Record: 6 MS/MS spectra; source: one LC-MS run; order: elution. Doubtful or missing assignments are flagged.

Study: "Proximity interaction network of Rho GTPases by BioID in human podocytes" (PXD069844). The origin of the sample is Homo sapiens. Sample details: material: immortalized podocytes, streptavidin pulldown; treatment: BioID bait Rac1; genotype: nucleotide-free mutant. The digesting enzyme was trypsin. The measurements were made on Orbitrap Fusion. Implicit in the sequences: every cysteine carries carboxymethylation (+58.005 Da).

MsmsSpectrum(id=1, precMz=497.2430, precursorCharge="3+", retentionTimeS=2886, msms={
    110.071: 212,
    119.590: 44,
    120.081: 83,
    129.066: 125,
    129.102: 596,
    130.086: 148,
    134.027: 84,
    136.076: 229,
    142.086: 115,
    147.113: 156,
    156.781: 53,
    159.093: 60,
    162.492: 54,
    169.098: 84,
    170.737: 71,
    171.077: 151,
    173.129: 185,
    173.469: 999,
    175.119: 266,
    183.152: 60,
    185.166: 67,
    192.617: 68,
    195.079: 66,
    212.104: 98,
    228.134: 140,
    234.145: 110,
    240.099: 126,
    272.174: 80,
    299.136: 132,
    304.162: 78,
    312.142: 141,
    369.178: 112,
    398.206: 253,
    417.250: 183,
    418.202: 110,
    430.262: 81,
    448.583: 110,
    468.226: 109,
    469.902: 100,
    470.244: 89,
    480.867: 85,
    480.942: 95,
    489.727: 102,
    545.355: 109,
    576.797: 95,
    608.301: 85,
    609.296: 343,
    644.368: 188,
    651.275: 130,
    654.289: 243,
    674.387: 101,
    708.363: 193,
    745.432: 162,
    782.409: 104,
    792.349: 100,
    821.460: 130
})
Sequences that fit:
- QQQM[Oxidation]HIVDM[Oxidation]LSK: fairly confident, 90%
Annotated peaks:
y1: 147.113
y2: 234.145
y5: 609.296
y6: 708.363
y7: 821.460
y1-H2O: 129.102
y1-NH3: 130.086
y6-CH4SO: 644.368
y10-H2O++: 608.301
b2-NH3: 240.099
b4-CH4SO: 468.226
b5-H2O: 651.275
b8-H2O++: 489.727
imm H: 110.071

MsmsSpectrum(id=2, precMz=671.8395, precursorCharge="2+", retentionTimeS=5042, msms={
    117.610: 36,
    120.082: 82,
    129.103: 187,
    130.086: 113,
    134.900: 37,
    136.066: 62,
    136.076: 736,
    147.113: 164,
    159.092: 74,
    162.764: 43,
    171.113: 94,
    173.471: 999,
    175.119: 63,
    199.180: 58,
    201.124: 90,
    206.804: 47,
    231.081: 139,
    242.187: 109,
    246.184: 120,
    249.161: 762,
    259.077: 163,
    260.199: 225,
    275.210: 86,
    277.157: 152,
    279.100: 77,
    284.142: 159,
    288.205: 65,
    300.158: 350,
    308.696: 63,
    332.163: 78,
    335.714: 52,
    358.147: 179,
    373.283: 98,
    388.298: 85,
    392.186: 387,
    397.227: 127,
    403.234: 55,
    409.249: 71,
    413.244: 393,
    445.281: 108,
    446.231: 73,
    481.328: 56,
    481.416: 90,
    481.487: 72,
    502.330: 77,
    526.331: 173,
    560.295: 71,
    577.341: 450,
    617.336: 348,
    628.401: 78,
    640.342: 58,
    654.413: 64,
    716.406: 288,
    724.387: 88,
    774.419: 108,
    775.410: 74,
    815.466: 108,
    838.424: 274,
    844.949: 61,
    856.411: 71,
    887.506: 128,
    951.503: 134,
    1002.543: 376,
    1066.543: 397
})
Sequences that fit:
- LYDLNM[Oxidation]PAYVK: confident, 99%
Annotated peaks:
y1: 147.113
y2: 246.184
y3: 409.249
y5: 577.341
y6: 724.387
y7: 838.424
y8: 951.503
y9: 1066.543
b2: 277.157
b3: 392.186
y1-H2O: 129.103
y1-NH3: 130.086
y7-CH4SO: 774.419
y8-CH4SO: 887.506
y9-CH4SO: 1002.543
a2: 249.161
internal PAY: 332.163
imm Y: 136.076

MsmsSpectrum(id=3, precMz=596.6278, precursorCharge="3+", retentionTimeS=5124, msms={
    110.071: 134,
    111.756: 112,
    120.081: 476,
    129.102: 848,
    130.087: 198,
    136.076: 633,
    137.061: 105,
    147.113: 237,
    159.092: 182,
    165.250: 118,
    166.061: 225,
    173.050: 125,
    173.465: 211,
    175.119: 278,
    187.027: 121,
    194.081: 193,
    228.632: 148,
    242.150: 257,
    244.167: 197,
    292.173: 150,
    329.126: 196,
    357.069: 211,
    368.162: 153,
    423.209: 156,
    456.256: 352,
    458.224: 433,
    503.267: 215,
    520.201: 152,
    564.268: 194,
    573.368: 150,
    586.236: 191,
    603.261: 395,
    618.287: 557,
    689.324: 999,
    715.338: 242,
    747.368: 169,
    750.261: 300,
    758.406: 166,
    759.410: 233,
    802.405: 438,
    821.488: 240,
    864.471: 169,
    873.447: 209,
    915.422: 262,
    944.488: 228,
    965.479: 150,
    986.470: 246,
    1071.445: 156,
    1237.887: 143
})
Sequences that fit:
- KQCANLQAAIADAEQR: confident, 99%
Annotated peaks:
y1: 175.119
y4: 503.267
y5: 618.287
y6: 689.324
y7: 802.405
y8: 873.447
y9: 944.488
b5: 603.261
b8: 915.422
b8++: 458.224
b9: 986.470
b2-H2O++: 120.081
b5-NH3: 586.236

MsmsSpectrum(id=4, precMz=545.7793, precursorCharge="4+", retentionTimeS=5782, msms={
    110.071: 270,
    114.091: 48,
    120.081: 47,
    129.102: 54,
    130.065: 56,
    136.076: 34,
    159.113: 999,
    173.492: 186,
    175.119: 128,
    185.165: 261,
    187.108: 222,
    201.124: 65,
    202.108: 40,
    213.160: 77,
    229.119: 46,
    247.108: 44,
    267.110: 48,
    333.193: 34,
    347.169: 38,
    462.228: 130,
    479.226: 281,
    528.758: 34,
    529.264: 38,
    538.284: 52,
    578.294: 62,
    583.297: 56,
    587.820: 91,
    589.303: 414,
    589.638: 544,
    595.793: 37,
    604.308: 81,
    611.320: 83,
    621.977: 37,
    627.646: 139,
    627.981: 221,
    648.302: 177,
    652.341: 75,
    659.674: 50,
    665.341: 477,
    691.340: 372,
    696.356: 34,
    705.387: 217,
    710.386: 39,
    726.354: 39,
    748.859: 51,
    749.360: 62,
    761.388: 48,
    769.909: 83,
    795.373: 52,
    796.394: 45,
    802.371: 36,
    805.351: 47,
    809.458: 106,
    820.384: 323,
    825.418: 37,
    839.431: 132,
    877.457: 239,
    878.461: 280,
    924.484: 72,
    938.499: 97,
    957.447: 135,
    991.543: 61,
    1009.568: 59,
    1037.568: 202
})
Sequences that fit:
- SVIDLRPEDVVHESGSLGDR: confident, 99%
Annotated peaks:
y1: 175.119
y3: 347.169
y6: 604.308
y7: 691.340
y8: 820.384
y9: 957.447
y9++: 479.226
y10++: 528.758
y11++: 578.294
y14++: 748.859
y16+++: 589.303
y17+++: 627.646
y18+++: 665.341
b2: 187.108
y8-H2O: 802.371
a2: 159.113
internal VI-CO: 185.165
internal SL: 201.124
internal VI: 213.160
internal ID: 229.119
internal HE: 267.110
imm H: 110.071
y10++ isotope: 529.264
y16+++ isotope: 589.638
y17+++ isotope: 627.981
y14++ isotope: 749.360

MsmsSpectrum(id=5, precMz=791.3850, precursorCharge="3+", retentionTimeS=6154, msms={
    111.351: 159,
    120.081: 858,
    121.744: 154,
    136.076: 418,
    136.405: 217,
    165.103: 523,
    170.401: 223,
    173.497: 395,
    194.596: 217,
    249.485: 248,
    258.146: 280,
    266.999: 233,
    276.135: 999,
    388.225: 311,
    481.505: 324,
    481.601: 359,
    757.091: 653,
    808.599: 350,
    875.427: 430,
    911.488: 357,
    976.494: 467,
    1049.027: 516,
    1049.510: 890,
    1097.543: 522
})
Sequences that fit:
- FQFSLGSEEHLDAPTEPVSGPK: tentative, 60%
Annotated peaks:
y4: 388.225
y9: 911.488
y11: 1097.543
y17++: 875.427
y20++: 1049.027
b2: 276.135
internal SLG: 258.146
imm F: 120.081

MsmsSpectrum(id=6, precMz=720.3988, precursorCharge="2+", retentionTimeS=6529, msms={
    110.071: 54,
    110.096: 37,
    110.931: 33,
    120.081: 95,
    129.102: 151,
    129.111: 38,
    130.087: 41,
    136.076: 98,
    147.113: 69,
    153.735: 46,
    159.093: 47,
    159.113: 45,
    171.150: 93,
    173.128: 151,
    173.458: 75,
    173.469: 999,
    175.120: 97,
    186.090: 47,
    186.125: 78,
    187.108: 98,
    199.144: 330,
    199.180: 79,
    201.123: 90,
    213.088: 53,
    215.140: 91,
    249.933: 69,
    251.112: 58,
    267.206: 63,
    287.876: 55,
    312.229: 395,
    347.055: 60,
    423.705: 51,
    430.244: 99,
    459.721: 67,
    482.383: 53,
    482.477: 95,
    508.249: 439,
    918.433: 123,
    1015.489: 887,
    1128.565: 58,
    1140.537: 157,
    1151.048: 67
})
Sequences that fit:
- VVIIPPFEDGTPR: confident, 99%
Annotated peaks:
y1: 175.120
y4: 430.244
y8: 918.433
y8++: 459.721
y9: 1015.489
y9++: 508.249
y10: 1128.565
b2: 199.144
b3: 312.229
a2: 171.150
imm F: 120.081